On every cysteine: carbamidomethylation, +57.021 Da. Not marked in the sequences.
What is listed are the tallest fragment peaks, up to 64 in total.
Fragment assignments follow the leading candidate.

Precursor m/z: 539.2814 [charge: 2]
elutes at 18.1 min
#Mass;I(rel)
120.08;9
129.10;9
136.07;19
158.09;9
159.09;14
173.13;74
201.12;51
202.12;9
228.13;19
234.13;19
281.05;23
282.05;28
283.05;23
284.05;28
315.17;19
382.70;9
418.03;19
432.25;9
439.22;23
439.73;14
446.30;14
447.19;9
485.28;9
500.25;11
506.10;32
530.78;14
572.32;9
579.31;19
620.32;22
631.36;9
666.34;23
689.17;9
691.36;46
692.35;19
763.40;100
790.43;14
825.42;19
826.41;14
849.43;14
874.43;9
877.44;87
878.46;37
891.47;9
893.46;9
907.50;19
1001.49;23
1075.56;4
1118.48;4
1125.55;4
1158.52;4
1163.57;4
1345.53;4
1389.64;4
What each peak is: 173.13 a2, 201.12 b2, 315.17 b3, 432.25 y4, 439.22 y8++, 530.78 precursor-NH3++, 579.31 y5, 666.34 y6, 763.40 y7, 874.43 b8, 877.44 y8
Sequences that fit:
- SLNPSFIDGK (confidence 99%)
Theoretical neutral mass: 1076.5502 Da
Error: -1.8 ppm
Matched intensity: 41%
Bonds covered: 6 of 9
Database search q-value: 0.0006

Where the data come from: Conditions of this sample: organism: Schwanniomyces etchellsii; strain: CECT 11406; material: yeast cells. The peptides result from digestion with trypsin. Instrument: TripleTOF 6600+.